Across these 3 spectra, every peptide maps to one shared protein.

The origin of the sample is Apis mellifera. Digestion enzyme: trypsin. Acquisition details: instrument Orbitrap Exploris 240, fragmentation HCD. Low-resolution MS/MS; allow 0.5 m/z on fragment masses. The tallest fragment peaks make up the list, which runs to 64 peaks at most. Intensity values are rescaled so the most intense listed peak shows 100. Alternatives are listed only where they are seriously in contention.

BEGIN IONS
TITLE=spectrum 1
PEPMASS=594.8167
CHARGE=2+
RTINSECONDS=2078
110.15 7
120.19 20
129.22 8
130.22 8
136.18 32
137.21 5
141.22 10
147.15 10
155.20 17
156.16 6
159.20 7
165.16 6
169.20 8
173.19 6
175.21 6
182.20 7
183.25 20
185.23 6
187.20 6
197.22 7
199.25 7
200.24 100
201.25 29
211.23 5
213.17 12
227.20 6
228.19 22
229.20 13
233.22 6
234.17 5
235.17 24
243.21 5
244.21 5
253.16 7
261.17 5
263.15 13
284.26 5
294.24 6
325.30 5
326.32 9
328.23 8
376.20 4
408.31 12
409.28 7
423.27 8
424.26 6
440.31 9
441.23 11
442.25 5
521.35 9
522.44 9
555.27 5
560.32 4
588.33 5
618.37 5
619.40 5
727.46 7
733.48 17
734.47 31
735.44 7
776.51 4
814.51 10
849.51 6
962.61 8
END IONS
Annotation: 120.19 = immonium F, 129.22 = y1-H2O+, 147.15 = y1+, 200.24 = a2+, 211.23 = b2-NH3+, 228.19 = b2+, 294.24 = y2+, 408.31 = y3+, 521.35 = y4+, 618.37 = y5-H2O+, 733.48 = y6+
Suggested sequence: NIIDPDLNFK (near certain)

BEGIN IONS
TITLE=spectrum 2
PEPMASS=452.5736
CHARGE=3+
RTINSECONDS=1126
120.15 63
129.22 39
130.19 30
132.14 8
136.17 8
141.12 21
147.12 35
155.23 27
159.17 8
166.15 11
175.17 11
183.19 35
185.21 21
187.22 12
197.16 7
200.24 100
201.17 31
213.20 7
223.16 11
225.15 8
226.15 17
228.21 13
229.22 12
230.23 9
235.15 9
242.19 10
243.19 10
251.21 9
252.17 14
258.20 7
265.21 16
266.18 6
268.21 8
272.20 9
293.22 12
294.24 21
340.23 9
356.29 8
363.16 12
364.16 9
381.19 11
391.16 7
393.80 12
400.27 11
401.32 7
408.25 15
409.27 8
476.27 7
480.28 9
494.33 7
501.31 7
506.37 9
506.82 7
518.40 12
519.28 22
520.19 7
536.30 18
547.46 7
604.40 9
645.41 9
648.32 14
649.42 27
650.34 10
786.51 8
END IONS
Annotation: 120.15 = immonium F, 129.22 = y1-H2O+, 147.12 = y1+, 200.24 = a2+, 228.21 = b2+, 294.24 = y2+, 391.16 = y3-NH3+, 393.80 = y6++, 408.25 = y3+, 519.28 = y4-NH3+, 520.19 = y4-NH3+ isotope, 536.30 = y4+, 649.42 = y5+, 650.34 = y5+ isotope, 786.51 = y6+
Suggested sequence: NLVENHIQNFK (near certain)

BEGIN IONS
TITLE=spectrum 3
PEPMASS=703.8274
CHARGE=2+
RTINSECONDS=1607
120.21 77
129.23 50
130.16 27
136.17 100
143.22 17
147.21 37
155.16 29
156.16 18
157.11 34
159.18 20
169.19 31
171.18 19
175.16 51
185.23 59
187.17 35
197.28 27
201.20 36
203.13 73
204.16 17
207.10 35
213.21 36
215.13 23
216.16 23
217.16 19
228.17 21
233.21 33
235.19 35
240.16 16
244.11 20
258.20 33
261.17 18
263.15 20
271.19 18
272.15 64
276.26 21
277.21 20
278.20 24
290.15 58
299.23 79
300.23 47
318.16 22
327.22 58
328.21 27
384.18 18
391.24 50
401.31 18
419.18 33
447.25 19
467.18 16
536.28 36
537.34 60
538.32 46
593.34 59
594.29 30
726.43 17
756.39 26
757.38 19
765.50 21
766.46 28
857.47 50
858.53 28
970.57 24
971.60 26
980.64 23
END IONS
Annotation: 120.21 = immonium F, 129.23 = y1-H2O+, 136.17 = immonium Y, 147.21 = y1+, 175.16 = a2+, 203.13 = b2+, 272.15 = b3-H2O+, 276.26 = y2+, 290.15 = b3+, 419.18 = b4-H2O+, 536.28 = y4+, 593.34 = y5+, 594.29 = y5+ isotope, 756.39 = y6+, 857.47 = y7+, 858.53 = y7+ isotope, 970.57 = y8+
Suggested sequence: SDSFITYGPYEK (near certain)

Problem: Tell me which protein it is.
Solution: Dolichyl-diphosphooligosaccharide--protein glycosyltransferase subunit 1 (Rpn1, A0A7M6UGK8).

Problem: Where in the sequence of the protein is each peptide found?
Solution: NIIDPDLNFK (28-37), SDSFITYGPYEK (193-204), NLVENHIQNFK (414-424).

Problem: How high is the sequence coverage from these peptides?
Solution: Of the 608 residues in the protein, the peptides cover 33, or 5%.